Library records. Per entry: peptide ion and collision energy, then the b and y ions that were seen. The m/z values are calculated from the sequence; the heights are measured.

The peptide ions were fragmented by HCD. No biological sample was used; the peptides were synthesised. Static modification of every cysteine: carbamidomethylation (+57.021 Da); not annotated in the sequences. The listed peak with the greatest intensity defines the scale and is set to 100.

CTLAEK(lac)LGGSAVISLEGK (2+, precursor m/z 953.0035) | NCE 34
147.113 -> I=10 [y1]
204.134 -> I=39 [y2]
333.177 -> I=28 [y3]
446.261 -> I=20 [y4]
533.293 -> I=86 [y5]
646.377 -> I=52 [y6]
745.445 -> I=14 [y7]
816.483 -> I=11 [y8]
903.515 -> I=10 [y9]
945.471 -> I=5 [b8]
960.536 -> I=21 [y10]
1002.492 -> I=10 [b9]
1017.557 -> I=100 [y11]
1130.642 -> I=58 [y12]
1330.758 -> I=31 [y13]
1459.800 -> I=18 [y14]
1530.837 -> I=15 [y15]

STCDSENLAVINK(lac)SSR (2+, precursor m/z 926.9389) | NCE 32
175.119 -> I=80 [y1]
189.087 -> I=8 [b2]
262.151 -> I=11 [y2]
349.183 -> I=17 [y3]
464.145 -> I=3 [b4]
549.299 -> I=19 [y4]
663.342 -> I=61 [y5]
680.219 -> I=1 [b6]
776.426 -> I=90 [y6]
875.495 -> I=100 [y7]
907.346 -> I=1 [b8]
946.532 -> I=93 [y8]
1059.616 -> I=32 [y9]
1173.659 -> I=34 [y10]
1302.701 -> I=4 [y11]
1389.733 -> I=10 [y12]
1504.760 -> I=8 [y13]

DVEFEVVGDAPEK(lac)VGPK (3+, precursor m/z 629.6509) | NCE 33
147.113 -> I=27 [y1]
215.103 -> I=32 [b2]
244.166 -> I=11 [y2]
301.187 -> I=29 [y3]
344.145 -> I=25 [b3]
400.255 -> I=17 [y4]
413.737 -> I=87 [y7(2+)]
449.256 -> I=6 [y8(2+)]
491.214 -> I=15 [b4]
600.372 -> I=21 [y5]
620.256 -> I=25 [b5]
719.325 -> I=30 [b6]
729.414 -> I=22 [y6]
826.467 -> I=100 [y7]
897.504 -> I=18 [y8]
1012.531 -> I=12 [y9]
1069.552 -> I=43 [y10]
1168.621 -> I=12 [y11]

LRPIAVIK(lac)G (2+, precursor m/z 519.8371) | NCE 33
270.192 -> I=11 [b2]
276.155 -> I=93 [y2]
325.721 -> I=2 [b6(2+)]
367.245 -> I=1 [b3]
382.263 -> I=1 [b7(2+)]
389.239 -> I=10 [y3]
463.295 -> I=1 [y8(2+)]
480.329 -> I=5 [b4]
482.321 -> I=3 [b8(2+)]
551.366 -> I=25 [b5]
650.435 -> I=87 [b6]
763.519 -> I=100 [b7]
963.635 -> I=1 [b8]

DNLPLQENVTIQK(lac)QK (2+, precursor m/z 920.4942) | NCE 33
147.113 -> I=31 [y1]
230.077 -> I=100 [b2]
275.171 -> I=11 [y2]
343.161 -> I=22 [b3]
440.214 -> I=14 [b4]
475.287 -> I=33 [y3]
553.298 -> I=3 [b5]
603.346 -> I=41 [y4]
681.357 -> I=17 [b6]
716.430 -> I=21 [y5]
749.417 -> I=20 [y12(2+)]
817.478 -> I=59 [y6]
916.546 -> I=13 [y7]
1030.589 -> I=30 [y8]
1159.632 -> I=44 [y9]
1287.690 -> I=21 [y10]
1400.774 -> I=8 [y11]
1497.827 -> I=31 [y12]

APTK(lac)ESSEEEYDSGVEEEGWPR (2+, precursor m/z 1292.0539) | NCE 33
169.097 -> I=26 [b2]
175.119 -> I=20 [y1]
270.145 -> I=20 [b3]
272.172 -> I=52 [y2]
470.261 -> I=30 [b4]
515.273 -> I=59 [y4]
599.304 -> I=47 [b5]
644.315 -> I=29 [y5]
773.358 -> I=27 [y6]
773.368 -> I=27 [b7]
902.400 -> I=38 [y7]
902.410 -> I=38 [b8]
1058.490 -> I=27 [y9]
1145.522 -> I=100 [y10]
1260.549 -> I=55 [y11]
1423.612 -> I=61 [y12]
1552.655 -> I=38 [y13]
1681.698 -> I=28 [y14]
1681.708 -> I=28 [b15]
1810.740 -> I=11 [y15]
1810.750 -> I=11 [b16]
1897.772 -> I=31 [y16]
1984.804 -> I=24 [y17]

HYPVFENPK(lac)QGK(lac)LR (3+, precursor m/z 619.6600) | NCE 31
175.119 -> I=100 [y1]
288.203 -> I=34 [y2]
301.130 -> I=15 [b2]
444.206 -> I=12 [b7(2+)]
485.788 -> I=55 [y7(2+)]
488.319 -> I=1 [y3]
497.251 -> I=12 [b4]
545.341 -> I=32 [y4]
644.319 -> I=15 [b5]
673.399 -> I=38 [y5]
680.865 -> I=1 [y10(2+)]
773.362 -> I=12 [b6]
785.388 -> I=6 [b12(2+)]
873.515 -> I=8 [y6]
887.405 -> I=7 [b7]
970.568 -> I=19 [y7]
984.457 -> I=2 [b8]
1084.611 -> I=4 [y8]
1184.573 -> I=2 [b9]
1369.654 -> I=1 [b11]

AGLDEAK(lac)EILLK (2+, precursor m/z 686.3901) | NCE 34
129.066 -> I=20 [b2]
147.113 -> I=75 [y1]
242.150 -> I=32 [b3]
260.197 -> I=61 [y2]
357.177 -> I=35 [b4]
373.281 -> I=51 [y3]
486.365 -> I=27 [y4]
615.408 -> I=44 [y5]
815.524 -> I=67 [y6]
886.415 -> I=9 [b8]
886.561 -> I=88 [y7]
1015.603 -> I=51 [y8]
1130.630 -> I=100 [y9]
1243.714 -> I=8 [y10]